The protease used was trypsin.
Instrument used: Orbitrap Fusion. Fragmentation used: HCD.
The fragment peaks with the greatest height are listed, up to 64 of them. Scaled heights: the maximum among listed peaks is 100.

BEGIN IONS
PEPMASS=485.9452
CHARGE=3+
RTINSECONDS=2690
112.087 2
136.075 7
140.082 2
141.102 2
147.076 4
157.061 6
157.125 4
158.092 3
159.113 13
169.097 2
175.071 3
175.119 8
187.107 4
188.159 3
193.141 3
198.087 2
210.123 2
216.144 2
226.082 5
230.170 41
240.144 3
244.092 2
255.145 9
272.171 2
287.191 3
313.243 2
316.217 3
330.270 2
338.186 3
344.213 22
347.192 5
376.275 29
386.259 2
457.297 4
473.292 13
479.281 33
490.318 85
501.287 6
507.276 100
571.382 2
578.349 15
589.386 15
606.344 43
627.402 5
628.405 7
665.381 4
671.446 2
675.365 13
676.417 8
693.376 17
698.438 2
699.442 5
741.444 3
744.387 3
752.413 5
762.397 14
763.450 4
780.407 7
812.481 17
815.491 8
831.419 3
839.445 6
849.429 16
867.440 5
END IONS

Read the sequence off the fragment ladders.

The neutral mass calculated from the precursor m/z 485.9452 and charge 3+ is 1454.814 Da.

Reading the y ions from the C-terminus, with water plus a proton (19.018) as the start:
y1 376.275: +357.257 = K(+229.16)
y2 490.318: +114.043 = N
y3 589.386: +99.068 = V
y4 676.417: +87.031 = S
y5 763.450: +87.033 = S
From the final y ion to the full peptide (MH+): 692.37 = a stretch that the mass alone does not identify

In the b series, reading runs from the N-terminus and begins at a proton (1.007):
b1 287.191: +286.184 = G with the terminal +229.16
b2 344.213: +57.022 = G
b3 507.276: +163.063 = Y
b4 606.344: +99.068 = V
b5 693.376: +87.032 = S
b6 780.407: +87.031 = S
b7 867.440: +87.033 = S
Going from the last b ion to the whole peptide (MH+ minus water): 570.37 = a stretch that the mass alone does not identify

The matched sequence, [+229.1629]-GGYVSSSVNK[+229.1629], has a theoretical mass of 1454.813 Da.

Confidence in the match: 0.99
Peak assignments: 136.08 is imm(Y), 147.08 is int(SS-28), 157.06 is int(SS-18), 159.11 is int(VS-28), 169.10 is int(VS-18), 175.07 is int(SS), 187.11 is int(VS), 230.17 is intact tag, 287.19 is b1, 316.22 is a2, 344.21 is b2, 376.28 is y1, 473.29 is y2-17, 479.28 is a3, 490.32 is y2, 507.28 is b3, 578.35 is a4, 589.39 is y3, 606.34 is b4, 665.38 is a5, 675.37 is b5-18, 676.42 is y4, 693.38 is b5, 752.41 is a6, 762.40 is b6-18, 763.45 is y5, 780.41 is b6, 839.45 is a7, 849.43 is b7-18, 867.44 is b7